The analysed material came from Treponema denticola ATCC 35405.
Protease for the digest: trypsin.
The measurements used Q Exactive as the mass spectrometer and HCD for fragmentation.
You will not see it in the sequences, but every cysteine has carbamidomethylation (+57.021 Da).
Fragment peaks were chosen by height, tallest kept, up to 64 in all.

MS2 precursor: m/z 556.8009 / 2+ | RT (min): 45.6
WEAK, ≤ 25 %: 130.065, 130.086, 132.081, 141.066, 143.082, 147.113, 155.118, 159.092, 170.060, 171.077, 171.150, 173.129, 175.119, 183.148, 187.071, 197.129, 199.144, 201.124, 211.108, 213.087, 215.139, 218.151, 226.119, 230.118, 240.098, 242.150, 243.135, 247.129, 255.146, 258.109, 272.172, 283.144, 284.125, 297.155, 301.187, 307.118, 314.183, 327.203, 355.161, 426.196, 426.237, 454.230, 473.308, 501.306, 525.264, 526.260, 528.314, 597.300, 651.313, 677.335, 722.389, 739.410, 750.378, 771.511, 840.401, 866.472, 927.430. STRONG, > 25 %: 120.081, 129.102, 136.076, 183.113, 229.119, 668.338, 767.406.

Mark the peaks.
y2 +EV	247.129
b3 +KNA	314.183
b5 +PD	526.260
b6 +A	597.300
b7 +A	668.338
b8 +V	767.406
b9 +V	866.472
y2-18	229.119
b2-17	226.119
b3-17	297.155
b7-17	651.313
b8-17	750.378
a8	739.410
internal-AAV	242.150
internal-DAA	258.109
internal-APD	284.125
internal-APDA	355.161
internal-PDAAV	454.230

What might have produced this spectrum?
KNAPDAAVVEV
Match probability: 0.99

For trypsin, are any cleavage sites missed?
Yes, 1: after K1.

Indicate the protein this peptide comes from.
UPF0339 protein TDE_0826 (TDE_0826, Q73PH3), residues 48 to 58.

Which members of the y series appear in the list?
y2.

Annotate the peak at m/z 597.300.
m/z 597.300 is identified as b6, representing the first 6 residues (KNAPDA), charge 1+.